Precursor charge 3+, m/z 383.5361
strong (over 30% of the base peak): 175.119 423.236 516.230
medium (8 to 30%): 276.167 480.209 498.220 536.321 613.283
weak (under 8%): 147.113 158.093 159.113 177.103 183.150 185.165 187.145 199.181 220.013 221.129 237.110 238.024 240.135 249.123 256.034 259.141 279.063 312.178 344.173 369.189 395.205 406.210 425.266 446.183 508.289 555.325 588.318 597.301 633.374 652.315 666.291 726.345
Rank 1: KEEEPIFTR
Confidence: confident, 99%
Error: -0.8 ppm
Explained intensity: 70%
Source protein: Protein PRRC2C (Prrc2c, Q3TLH4)
Location: 599-607
Precursor neutral mass: 1147.586 Da
Order not shown by the fragments: K1-E4
Peak labels: 423.24 -> y3 | 175.12 -> y1 | 516.23 -> b4 | 613.28 -> b5 | 276.17 -> y2 | 536.32 -> y4 | 498.22 -> b4-H2O | 221.13 -> int. FT-CO | 259.14 -> y2-NH3 | 406.21 -> y3-NH3 | 158.09 -> y1-NH3 | 240.14 -> b2-H2O | 633.37 -> y5 | 249.12 -> int. FT

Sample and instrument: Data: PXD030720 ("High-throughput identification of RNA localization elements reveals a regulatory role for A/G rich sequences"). Source organism: Mus musculus. Sample conditions: material: RNA pull-down eluate from differentiated neuronal cell lysate; extract: desthiobiotinylated RNA affinity purification. The proteins had been digested by trypsin. Acquisition was done on Q Exactive HF. The software merged each recognised isotope cluster into one peak at charge 1.